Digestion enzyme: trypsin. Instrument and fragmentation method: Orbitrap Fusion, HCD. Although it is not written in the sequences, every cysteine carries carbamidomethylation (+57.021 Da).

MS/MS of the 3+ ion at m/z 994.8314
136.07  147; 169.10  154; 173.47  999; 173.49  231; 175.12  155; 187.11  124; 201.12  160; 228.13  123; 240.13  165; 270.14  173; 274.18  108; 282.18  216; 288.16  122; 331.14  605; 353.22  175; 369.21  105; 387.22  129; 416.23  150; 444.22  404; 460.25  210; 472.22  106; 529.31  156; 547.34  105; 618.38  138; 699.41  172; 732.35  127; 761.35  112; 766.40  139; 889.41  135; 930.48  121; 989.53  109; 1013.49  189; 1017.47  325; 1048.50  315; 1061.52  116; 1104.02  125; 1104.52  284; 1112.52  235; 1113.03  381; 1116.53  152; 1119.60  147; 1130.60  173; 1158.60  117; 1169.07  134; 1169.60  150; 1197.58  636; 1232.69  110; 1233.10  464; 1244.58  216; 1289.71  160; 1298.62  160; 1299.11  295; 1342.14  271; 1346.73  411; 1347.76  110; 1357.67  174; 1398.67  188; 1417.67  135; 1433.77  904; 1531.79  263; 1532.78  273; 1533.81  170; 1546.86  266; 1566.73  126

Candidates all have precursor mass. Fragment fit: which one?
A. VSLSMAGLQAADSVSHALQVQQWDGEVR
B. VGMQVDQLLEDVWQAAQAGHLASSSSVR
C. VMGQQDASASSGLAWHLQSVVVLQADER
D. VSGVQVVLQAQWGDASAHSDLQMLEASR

Choice A (VSLSMAGLQAADSVSHALQVQQWDGEVR).

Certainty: confident
Annotation: 169.10 b2-18; 175.12 y1; 187.11 b2; 274.18 y2; 282.18 b3-18; 369.21 b4-18; 387.22 b4; 460.25 y4; 761.35 y6; 889.41 y7; 1017.47 y8; 1048.50 y19^2; 1104.02 y20-17^2; 1104.52 y20-17^2 M+1; 1112.52 y20^2; 1113.03 y20^2 M+1; 1116.53 y9; 1169.07 y21^2; 1197.58 y22^2; 1233.10 y23^2; 1244.58 y10; 1298.62 y24^2; 1342.14 y25^2; 1357.67 y11; 1398.67 y26^2; 1417.67 b15